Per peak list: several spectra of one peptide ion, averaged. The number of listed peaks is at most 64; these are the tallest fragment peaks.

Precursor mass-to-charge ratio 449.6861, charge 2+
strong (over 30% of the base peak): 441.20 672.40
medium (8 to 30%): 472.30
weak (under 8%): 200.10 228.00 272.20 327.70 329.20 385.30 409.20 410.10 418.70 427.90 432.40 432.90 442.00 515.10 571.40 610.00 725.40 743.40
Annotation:
571.40	y5
672.40	y6 +T
385.30	b4
472.30	b5 +S
272.20	y2-H2O
Plausible peptides:
#1 Q(-17.03)DTGSHDR	95%
Mods: cyclisation to pyroglutamate on Q1
Elemental formula: C34H51N13O16
Backbone bonds with an ion: 4 of 7
From protein: Ras association domain-containing protein 9 (Rassf9, O88869)
Residues: 173-180
Taxon: Rattus norvegicus
Residues whose order the peaks leave open: Q1-D2, H6-R8

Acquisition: Source species: Rattus norvegicus. Fragmented using CID. Expect fragment mass errors of up to 0.5 m/z.